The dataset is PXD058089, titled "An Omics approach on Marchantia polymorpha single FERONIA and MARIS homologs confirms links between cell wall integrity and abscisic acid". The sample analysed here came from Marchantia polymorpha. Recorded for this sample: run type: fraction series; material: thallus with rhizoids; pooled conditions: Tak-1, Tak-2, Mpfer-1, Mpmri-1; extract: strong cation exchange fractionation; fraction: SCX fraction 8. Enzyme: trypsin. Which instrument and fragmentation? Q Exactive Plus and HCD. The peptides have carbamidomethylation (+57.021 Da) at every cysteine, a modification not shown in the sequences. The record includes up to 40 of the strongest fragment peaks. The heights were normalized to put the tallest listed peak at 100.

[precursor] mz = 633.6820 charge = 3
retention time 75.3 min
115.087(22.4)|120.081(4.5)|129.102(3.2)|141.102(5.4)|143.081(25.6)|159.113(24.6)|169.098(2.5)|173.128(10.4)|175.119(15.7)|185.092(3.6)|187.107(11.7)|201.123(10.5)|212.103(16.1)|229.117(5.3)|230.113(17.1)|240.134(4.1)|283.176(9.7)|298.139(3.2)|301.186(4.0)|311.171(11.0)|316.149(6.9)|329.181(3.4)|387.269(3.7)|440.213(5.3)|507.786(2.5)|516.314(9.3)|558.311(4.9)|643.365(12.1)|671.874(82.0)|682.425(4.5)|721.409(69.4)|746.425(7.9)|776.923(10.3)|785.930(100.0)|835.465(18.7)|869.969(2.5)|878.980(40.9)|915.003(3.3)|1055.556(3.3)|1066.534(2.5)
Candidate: AASVEVGGLTLNRDEIVR
Reliability: very strong
Molecular formula: C80H139N25O28
Matched intensity: 90%
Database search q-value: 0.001
Protein match: phenylalanine--tRNA ligase (AXG93_4102s1080, A0A176VW54)
Species: Marchantia polymorpha
Observed mass: 1898.024 Da
Termini: one end was not made by the enzyme
Stretches of unproven order: G8-L9, L11-D14, I16-V17
Labelled peaks:
115.087 a2
143.081 b2
159.113 int(SV-CO)
169.098 int(SV-H2O)
175.119 y1
187.107 int(SV)
201.123 int(VE-CO)
212.103 b3-H2O
229.117 int(VE)
230.113 b3
298.139 int(SVE-H2O)
301.186 a4
311.171 b4-H2O
316.149 int(SVE)
329.181 b4
387.269 y3
440.213 b5-H2O
507.786 y8²⁺
516.314 y4
558.311 y9²⁺
643.365 y11²⁺
671.874 y12²⁺
721.409 y13²⁺
776.923 y14-H2O²⁺
785.930 y14²⁺
835.465 y15²⁺
869.969 y16-H2O²⁺
878.980 y16²⁺